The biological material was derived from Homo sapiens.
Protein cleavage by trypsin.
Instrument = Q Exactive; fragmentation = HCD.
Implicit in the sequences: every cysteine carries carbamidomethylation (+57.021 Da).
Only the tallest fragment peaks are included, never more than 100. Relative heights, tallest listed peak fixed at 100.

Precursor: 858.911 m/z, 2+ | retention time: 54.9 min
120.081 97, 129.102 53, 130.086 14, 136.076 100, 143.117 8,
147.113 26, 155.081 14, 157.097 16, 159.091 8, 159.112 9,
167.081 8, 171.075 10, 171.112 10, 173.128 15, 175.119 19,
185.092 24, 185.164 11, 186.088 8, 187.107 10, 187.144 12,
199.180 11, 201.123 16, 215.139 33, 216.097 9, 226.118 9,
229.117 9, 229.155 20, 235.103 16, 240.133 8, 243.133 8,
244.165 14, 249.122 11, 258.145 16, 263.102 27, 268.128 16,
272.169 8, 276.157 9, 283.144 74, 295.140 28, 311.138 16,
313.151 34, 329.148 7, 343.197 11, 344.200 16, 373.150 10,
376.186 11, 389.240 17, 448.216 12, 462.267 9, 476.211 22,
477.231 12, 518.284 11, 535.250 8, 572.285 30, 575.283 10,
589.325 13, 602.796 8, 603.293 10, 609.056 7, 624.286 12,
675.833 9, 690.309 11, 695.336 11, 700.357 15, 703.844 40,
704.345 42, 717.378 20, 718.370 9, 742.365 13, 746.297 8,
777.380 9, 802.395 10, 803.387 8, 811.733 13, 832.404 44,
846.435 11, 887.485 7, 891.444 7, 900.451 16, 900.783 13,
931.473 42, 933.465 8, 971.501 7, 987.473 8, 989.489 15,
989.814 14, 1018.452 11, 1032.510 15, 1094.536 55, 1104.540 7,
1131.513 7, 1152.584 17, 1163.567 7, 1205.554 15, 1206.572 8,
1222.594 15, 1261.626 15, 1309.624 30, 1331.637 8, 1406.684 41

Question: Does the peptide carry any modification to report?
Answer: No, none to report.

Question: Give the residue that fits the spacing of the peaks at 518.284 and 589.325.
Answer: The gap is 71.041, which matches alanine (A), residue mass 71.037.

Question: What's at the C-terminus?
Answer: K = lysine.

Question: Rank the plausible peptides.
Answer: YFPSQYVDQAELEK - almost certain, 99%

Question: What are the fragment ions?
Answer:
120.081 imm. F
129.102 y1-H2O+
130.086 y1-NH3+
136.076 imm. Y
147.113 y1+
157.097 internal PS-CO
167.081 internal PS-H2O
185.092 internal PS
215.139 internal EL-CO
216.097 internal SQ
243.133 internal EL
258.145 y2-H2O+
276.157 y2+
283.144 a2+
295.140 internal PSQ-H2O
311.138 b2+
313.151 internal PSQ
329.148 internal QAE
389.240 y3+
476.211 internal PSQY
518.284 y4+
575.283 internal PSQYV
589.325 y5+
602.796 y10-H2O++
603.293 y10-NH3++
690.309 internal PSQYVD
695.336 y12-NH3++
700.357 y6-NH3+
703.844 y12++
704.345 y12++ iso1
717.378 y6+
777.380 y13++
832.404 y7+
931.473 y8+
1094.536 y9+
1222.594 y10+
1309.624 y11+
1406.684 y12+

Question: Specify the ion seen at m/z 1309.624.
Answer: Peak at m/z 1309.624, assigned y11+: the last 11 residues (SQYVDQAELEK), charge 1+.

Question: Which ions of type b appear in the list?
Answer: b2.

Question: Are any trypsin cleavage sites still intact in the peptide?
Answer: Missed sites: 0.